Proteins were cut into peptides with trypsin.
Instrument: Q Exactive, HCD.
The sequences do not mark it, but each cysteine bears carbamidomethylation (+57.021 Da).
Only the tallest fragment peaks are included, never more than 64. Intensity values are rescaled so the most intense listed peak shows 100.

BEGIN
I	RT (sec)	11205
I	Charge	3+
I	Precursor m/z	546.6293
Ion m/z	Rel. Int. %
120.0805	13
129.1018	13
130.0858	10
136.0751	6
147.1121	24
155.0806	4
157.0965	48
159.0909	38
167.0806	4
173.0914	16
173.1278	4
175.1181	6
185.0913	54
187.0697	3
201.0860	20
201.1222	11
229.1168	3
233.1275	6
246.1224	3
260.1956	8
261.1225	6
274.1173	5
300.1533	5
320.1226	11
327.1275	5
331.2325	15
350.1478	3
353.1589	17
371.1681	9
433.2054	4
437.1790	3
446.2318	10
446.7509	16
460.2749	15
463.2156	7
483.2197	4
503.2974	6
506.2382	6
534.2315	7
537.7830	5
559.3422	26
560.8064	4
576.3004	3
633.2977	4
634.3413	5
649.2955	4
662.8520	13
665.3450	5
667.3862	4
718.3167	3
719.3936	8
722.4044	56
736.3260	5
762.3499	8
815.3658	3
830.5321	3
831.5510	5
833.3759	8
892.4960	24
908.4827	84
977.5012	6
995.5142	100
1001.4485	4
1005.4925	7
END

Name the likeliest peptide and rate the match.
AELGFDLPQHILER (good)

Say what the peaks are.
120.0805  imm F
173.0914  a2
175.1181  y1
201.0860  b2
446.7509  y7(2+)
503.2974  y8(2+)
560.8064  y9(2+)
634.3413  y10(2+)
662.8520  y11(2+)
667.3862  y5
719.3936  y12(2+)
892.4960  y7

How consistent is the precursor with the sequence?
A theoretical m/z of 546.6264 puts the error at +5.3 ppm.